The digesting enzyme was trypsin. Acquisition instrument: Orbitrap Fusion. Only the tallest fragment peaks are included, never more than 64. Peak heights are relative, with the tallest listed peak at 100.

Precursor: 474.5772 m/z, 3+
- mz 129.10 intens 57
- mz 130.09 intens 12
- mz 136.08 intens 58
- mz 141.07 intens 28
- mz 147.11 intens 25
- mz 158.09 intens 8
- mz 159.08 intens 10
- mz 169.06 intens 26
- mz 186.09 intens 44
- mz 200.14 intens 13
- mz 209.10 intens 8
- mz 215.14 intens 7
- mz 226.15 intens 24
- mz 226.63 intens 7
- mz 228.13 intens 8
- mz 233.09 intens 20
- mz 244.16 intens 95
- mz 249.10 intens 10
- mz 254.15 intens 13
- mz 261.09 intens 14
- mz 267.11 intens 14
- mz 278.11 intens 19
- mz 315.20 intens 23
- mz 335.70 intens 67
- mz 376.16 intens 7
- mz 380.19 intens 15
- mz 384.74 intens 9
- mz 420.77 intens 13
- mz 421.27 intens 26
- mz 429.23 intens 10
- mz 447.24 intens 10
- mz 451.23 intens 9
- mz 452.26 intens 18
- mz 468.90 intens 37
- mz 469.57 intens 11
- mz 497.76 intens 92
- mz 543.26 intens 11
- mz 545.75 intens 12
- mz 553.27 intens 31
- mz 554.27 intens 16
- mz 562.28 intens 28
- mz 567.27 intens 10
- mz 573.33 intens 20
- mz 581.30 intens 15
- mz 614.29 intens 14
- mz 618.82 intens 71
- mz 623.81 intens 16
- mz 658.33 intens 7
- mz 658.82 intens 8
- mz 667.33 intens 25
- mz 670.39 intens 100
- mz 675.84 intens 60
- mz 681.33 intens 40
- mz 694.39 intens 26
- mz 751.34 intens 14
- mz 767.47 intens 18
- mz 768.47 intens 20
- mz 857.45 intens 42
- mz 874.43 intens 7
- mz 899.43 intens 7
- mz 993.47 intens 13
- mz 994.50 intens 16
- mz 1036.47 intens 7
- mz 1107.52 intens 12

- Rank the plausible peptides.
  {"ANLEHYLEHAPK": "99%"}

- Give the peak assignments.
  244.16 -> y2; 497.76 -> y8^2; 618.82 -> y10^2; 675.84 -> y11^2; 136.08 -> immonium Y; 129.10 -> y1-18; 186.09 -> b2; 857.45 -> y7; 468.90 -> prec-17^3; 553.27 -> y9-18^2; 562.28 -> y9^2; 694.39 -> y6; 169.06 -> b2-17; 667.33 -> y11-17^2; 147.11 -> y1; 226.15 -> y2-18; 315.20 -> y3; 452.26 -> y4; 554.27 -> b9^2; 380.19 -> int LEH; 581.30 -> y5; 267.11 -> int EH; 200.14 -> int NL-28; 545.75 -> b9-17^2; 1107.52 -> b9; 130.09 -> y1-17; 543.26 -> int LEHY; 429.23 -> y7^2; 249.10 -> int EH-18; 451.23 -> int LEHA; 209.10 -> int HA; 158.09 -> a2; 228.13 -> int NL; 226.63 -> y4^2

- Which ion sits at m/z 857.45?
  Identity of m/z 857.45: y7 - the last 7 residues (YLEHAPK), charge 1+.

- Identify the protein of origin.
  PTS glucose transporter subunit IIA (GPL26_11065, A0AA41K5V2, Enterocloster citroniae), residues 533 to 544 (not unique: other genes encoding it, 1).